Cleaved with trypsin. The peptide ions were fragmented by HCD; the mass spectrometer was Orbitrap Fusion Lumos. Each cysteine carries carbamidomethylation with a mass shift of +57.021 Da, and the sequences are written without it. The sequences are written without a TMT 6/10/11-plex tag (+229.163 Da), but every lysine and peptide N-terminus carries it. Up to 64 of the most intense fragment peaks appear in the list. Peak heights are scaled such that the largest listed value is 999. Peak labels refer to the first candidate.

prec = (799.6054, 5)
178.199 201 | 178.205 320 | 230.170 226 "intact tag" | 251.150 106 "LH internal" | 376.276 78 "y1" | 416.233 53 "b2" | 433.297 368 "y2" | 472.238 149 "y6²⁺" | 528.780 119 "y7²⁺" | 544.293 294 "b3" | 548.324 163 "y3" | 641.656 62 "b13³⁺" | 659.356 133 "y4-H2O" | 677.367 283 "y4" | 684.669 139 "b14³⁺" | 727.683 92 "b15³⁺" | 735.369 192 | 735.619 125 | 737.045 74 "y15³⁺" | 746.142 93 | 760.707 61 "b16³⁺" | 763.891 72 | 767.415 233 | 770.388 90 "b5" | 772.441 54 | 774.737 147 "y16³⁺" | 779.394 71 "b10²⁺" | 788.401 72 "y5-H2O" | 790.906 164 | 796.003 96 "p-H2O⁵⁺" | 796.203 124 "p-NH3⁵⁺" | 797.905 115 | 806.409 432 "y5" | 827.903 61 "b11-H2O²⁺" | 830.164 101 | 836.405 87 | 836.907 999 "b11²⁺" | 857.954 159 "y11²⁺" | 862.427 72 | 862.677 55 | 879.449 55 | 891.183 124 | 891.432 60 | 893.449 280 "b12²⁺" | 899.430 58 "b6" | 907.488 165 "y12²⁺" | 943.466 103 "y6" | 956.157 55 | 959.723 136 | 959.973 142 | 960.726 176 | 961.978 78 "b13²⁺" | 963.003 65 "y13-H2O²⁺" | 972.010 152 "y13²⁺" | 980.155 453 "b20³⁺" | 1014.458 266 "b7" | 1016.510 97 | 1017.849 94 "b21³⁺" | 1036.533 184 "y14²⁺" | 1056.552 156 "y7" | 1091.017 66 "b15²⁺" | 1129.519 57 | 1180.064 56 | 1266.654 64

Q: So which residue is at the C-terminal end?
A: Lysine (K)

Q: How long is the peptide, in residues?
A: A total of 27 residues.

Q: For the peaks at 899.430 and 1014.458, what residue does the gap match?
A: A gap of 115.028 fits aspartate (D), residue mass 115.027.

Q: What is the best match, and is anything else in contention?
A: EGQPEEDGKEDLHEEVGKEDLHEEDGK
Certainty: 0.99

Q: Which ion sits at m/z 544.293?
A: The peak at m/z 544.293 is assigned to b3, which represents the first 3 residues (EGQ), charge 1+.